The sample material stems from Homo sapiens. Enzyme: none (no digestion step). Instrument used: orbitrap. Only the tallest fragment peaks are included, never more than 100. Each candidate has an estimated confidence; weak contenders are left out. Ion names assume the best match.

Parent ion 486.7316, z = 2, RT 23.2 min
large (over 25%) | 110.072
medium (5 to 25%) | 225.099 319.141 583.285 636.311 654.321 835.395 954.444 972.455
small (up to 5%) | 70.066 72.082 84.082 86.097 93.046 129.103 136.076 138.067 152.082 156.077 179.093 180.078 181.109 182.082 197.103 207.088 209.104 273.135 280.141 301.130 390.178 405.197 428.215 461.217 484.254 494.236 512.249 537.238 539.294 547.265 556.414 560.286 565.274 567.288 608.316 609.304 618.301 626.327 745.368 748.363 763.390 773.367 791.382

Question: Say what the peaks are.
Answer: V immonium (72.082); H immonium (110.072); Y immonium (136.076); int. AH-CO (181.109); y1 (182.082); a2 (197.103); b2-H2O (207.088); int. AH (209.104); b2 (225.099); int. AAH (280.141); y2-H2O (301.130); y2 (319.141); y3 (390.178); y4 (461.217); a5 (484.254); b5-H2O (494.236); b5 (512.249); y5 (560.286); b6-H2O (565.274); b6 (583.285); a7 (626.327); b7-H2O (636.311); b7 (654.321); y7 (748.363); a8 (763.390); b8-H2O (773.367); b8 (791.382); y8 (835.395); p (972.455)

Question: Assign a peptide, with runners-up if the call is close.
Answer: HSSTVAAHY [0.99]

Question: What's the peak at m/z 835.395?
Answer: mz=835.395; ion=y8; description=the last 8 residues (SSTVAAHY), charge 1+